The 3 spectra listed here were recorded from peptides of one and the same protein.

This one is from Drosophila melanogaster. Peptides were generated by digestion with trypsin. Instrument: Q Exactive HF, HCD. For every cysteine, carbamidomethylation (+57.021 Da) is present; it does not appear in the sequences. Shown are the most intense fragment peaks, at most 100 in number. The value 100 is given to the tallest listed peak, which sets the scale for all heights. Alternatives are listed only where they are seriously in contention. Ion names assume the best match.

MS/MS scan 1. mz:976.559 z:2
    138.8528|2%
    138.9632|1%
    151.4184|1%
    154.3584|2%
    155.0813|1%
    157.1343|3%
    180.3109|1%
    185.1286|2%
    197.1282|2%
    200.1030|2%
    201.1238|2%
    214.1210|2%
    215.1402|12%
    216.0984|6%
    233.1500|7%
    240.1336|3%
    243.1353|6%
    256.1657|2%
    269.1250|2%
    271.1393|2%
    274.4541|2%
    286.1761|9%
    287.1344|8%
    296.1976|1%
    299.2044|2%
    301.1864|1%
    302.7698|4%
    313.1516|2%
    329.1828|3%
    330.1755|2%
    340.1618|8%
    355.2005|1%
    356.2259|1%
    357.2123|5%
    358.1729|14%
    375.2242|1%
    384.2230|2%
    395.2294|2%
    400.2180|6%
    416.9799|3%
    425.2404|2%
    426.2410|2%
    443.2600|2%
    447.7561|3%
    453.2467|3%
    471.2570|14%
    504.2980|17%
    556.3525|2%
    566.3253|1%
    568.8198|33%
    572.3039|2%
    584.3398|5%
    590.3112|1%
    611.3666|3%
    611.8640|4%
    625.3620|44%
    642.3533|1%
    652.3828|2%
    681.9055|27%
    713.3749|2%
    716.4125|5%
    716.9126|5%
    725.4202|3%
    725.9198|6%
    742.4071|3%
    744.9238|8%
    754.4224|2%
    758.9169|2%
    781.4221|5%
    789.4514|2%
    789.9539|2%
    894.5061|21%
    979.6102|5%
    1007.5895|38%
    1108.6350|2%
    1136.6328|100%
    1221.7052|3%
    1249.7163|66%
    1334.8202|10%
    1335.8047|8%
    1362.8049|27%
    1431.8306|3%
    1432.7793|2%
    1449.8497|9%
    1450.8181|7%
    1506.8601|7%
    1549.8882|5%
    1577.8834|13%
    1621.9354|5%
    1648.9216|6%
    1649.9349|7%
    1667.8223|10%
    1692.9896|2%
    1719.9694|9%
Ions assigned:
233.1500  y2
375.2242  y4
590.3112  y7
395.2294  b4
652.3828  b6
781.4221  b7
894.5061  b8
1007.5895  b9
504.2980  b9++
1136.6328  b10
568.8198  b10++
1249.7163  b11
625.3620  b11++
1362.8049  b12
681.9055  b12++
725.4202  b13++
1506.8601  b14
1577.8834  b15
789.4514  b15++
1648.9216  b16
1719.9694  b17
215.1402  y2-H2O
286.1761  y3-H2O
357.2123  y4-H2O
572.3039  y7-H2O
1431.8306  b13-H2O
716.4125  b13-H2O++
716.9126  b13-NH3++
744.9238  b14-H2O++
155.0813  a2
1108.6350  a10
1549.8882  a15
157.1343  int(AL-CO)
185.1286  int(AL)
200.1030  int(GAA)
201.1238  int(IS)
214.1210  int(AAA)
216.0984  int(SGA)
243.1353  int(EL)
256.1657  int(AAL)
271.1393  int(GAAA)
287.1344  int(SGAA)
329.1828  int(ISGA)
789.9539  b15++ 13C
1649.9349  b16 13C
Possible peptides: {"(-17.03)-QAVITRELIEIISGAAALT": "99%"}

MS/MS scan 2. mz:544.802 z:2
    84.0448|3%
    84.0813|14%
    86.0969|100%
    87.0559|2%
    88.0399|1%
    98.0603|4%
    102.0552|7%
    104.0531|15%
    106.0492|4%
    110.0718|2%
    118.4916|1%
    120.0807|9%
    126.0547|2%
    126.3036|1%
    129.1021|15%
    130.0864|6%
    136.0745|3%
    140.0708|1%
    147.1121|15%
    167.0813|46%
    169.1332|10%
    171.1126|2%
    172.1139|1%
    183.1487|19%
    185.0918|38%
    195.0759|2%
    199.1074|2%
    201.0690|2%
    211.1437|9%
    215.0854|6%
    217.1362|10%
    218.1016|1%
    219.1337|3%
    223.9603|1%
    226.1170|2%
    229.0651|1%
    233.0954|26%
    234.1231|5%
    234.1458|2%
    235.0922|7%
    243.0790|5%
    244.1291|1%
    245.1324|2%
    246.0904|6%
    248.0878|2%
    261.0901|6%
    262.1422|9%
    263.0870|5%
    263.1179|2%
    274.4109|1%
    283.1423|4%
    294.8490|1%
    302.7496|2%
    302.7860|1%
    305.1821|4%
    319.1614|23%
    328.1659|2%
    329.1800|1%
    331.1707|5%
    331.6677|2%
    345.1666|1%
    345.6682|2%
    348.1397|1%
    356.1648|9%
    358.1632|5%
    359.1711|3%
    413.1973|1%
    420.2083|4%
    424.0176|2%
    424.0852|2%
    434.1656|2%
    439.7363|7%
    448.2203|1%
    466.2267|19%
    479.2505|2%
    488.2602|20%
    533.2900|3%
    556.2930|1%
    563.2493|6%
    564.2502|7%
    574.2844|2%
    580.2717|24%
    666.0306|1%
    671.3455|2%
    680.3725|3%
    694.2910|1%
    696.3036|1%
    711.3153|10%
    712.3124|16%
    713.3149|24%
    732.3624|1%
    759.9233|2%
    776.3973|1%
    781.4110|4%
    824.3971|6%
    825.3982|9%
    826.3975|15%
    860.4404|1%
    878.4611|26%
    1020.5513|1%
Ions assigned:
147.1121  y1
234.1458  y2
305.1821  y3
420.2083  y4
533.2900  y5
680.3725  y6
781.4110  y7
878.4611  y8
439.7363  y8++
488.2602  y9++
211.1437  b2
129.1021  y1-H2O
130.0864  y1-NH3
860.4404  y8-H2O
479.2505  y9-H2O++
183.1487  a2
574.2844  int(PTFLD)
84.0813  imm K-NH3
86.0969  imm L/I
88.0399  imm D
120.0807  imm F
Possible peptides: {"LPPTFLDASK": "99%"}

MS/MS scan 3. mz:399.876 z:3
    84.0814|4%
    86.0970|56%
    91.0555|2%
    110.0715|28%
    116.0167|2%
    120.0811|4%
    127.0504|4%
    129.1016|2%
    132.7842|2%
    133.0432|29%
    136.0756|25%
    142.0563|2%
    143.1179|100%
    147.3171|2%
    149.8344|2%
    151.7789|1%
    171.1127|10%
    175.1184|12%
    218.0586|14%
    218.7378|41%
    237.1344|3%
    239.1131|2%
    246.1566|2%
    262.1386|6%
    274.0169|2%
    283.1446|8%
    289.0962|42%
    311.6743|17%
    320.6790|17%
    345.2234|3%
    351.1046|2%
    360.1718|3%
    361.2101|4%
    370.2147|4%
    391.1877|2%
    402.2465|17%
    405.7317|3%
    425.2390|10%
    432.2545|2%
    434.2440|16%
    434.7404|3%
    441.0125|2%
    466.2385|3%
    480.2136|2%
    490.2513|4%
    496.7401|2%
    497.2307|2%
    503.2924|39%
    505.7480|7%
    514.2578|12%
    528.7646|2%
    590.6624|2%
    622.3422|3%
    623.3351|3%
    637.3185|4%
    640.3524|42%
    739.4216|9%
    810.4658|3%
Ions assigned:
175.1184  y1
246.1566  y2
345.2234  y3
402.2465  y4
503.2924  y5
640.3524  y6
320.6790  y6++
739.4216  y7
370.2147  y7++
810.4658  y8
405.7317  y8++
434.2440  y9++
514.2578  y10++
171.1127  b2
622.3422  y6-H2O
311.6743  y6-H2O++
361.2101  y7-H2O++
425.2390  y9-H2O++
505.7480  y10-NH3++
143.1179  a2
218.0586  int(CG)
237.1344  int(VH)
239.1131  int(HT)
289.0962  int(CGA)
86.0970  imm L/I
110.0715  imm H
133.0432  imm C(cam)
Possible peptides: {"GLCGAVHTGVAR": "99%"}

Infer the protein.
ATP synthase subunit gamma, mitochondrial (ATPsyngamma, O01666).

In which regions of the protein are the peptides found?
GLCGAVHTGVAR (103-114), LPPTFLDASK (158-167), QAVITRELIEIISGAAALT (279-297).

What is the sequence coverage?
The peptides cover 41 of the 297 residues, i.e. 14%.